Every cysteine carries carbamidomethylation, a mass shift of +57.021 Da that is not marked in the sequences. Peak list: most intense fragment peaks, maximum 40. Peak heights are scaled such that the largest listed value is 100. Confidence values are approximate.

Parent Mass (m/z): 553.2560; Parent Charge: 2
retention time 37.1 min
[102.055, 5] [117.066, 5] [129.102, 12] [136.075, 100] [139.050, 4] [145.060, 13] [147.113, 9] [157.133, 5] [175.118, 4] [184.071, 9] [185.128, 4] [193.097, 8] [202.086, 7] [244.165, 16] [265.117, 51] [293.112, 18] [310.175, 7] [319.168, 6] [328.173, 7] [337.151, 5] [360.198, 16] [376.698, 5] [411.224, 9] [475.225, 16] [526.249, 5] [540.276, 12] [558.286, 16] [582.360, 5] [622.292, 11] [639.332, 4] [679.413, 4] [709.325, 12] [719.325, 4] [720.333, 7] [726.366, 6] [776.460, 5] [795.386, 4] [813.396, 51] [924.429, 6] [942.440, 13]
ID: YESSLDTYK
Certainty: almost certain
Molecular formula: C49H72N10O19
Precursor mass error: -0.1 ppm
Intensity explained: 59%
Bond coverage: 8 of 8
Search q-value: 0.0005
Observed mass: 1104.497 Da
Order not shown by the fragments: none
Marked peaks: 102.055 immonium E, 129.102 y1-H2O+, 136.075 immonium Y, 147.113 y1+, 265.117 a2+, 293.112 b2+, 310.175 y2+, 411.224 y3+, 526.249 y4+, 639.332 y5+, 726.366 y6+, 795.386 y7-H2O+, 813.396 y7+, 924.429 y8-H2O+, 942.440 y8+

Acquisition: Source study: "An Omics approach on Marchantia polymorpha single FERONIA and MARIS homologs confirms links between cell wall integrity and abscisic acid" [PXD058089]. Sample species: Marchantia polymorpha. Conditions of this sample: run type: fraction series; material: thallus with rhizoids; pooled conditions: Tak-1, Tak-2, Mpfer-1, Mpmri-1; extract: strong cation exchange fractionation; fraction: SCX fraction 5. Enzyme: trypsin. Instrument: Q Exactive Plus; fragmentation: HCD.